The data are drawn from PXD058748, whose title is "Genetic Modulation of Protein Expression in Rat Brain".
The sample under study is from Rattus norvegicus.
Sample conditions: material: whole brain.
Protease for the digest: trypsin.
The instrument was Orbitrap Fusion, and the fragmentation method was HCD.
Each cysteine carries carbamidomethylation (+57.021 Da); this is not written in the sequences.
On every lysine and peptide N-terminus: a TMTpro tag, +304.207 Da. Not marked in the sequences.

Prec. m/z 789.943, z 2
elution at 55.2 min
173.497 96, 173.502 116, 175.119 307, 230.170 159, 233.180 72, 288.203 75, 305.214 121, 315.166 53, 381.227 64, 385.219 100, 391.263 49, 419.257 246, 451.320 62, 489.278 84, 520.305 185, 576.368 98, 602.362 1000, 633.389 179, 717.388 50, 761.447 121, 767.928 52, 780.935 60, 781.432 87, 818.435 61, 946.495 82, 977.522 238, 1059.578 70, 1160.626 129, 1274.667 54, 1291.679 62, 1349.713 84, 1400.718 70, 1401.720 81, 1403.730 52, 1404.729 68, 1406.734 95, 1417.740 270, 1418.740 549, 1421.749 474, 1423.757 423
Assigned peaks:
* 175.119 = y1 +R
* 288.203 = y2 +I
* 489.278 = y4 +SN
* 602.362 = y5 +L
* 717.388 = y6 +D
* 818.435 = y7 +T
* 946.495 = y8 +Q
* 1059.578 = y9 +L
* 1160.626 = y10 +T
* 419.257 = b1 +N
* 520.305 = b2 +T
* 633.389 = b3 +L
* 761.447 = b4 +Q
* 977.522 = b6 +TD
* 1291.679 = b9 +LSN
* 385.219 = y3-NH3
* 391.263 = a1
* 780.935 = p-H2O++
* 781.432 = p-NH3++
* 315.166 = int LSN
* 305.214 = whole tag
Peptide: NTLQTDLSNIR, 0.99
Modified residues: only the fixed ones; Formula: C60[13C]7H116N18[15N]2O23; Intensity explained: 53%; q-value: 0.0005; Measured neutral mass: 1577.871 Da; Order not shown by the fragments: S8-N9